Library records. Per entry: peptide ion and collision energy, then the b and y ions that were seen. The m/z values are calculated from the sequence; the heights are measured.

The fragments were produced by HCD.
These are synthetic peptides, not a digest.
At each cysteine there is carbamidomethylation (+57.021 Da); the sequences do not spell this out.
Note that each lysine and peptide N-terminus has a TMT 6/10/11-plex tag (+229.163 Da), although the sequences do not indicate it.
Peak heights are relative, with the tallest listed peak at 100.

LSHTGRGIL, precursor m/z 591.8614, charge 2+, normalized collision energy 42
132.102 = 7 = y1
245.186 = 7 = y2
334.700 = 39 = b4²⁺
343.254 = 90 = b1
363.211 = 12 = b5²⁺
430.286 = 71 = b2
441.261 = 66 = b6²⁺
458.309 = 12 = y4
469.772 = 24 = b7²⁺
515.330 = 22 = y5
526.314 = 20 = b8²⁺
567.345 = 63 = b3
616.378 = 41 = y6
668.393 = 22 = b4
725.414 = 17 = b5
753.437 = 46 = y7
840.469 = 100 = y8

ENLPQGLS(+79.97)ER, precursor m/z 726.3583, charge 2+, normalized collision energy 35
175.119 = 64 = y1
304.162 = 27 = y2
359.213 = 39 = b1
473.256 = 73 = b2
586.340 = 100 = b3
683.393 = 7 = b4
811.451 = 30 = b5
868.473 = 23 = b6
981.557 = 7 = b7

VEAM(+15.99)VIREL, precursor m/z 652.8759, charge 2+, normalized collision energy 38
132.102 = 9 = y1
261.145 = 5 = y2
329.239 = 100 = b1
388.720 = 3 = y6²⁺
417.246 = 25 = y3
458.281 = 85 = b2
522.807 = 21 = b7²⁺
529.318 = 64 = b3
530.330 = 34 = y4
587.329 = 17 = b8²⁺
629.398 = 28 = y5
676.354 = 46 = b4
775.422 = 34 = b5
776.433 = 14 = y6
847.471 = 6 = y7
888.506 = 8 = b6
976.513 = 8 = y8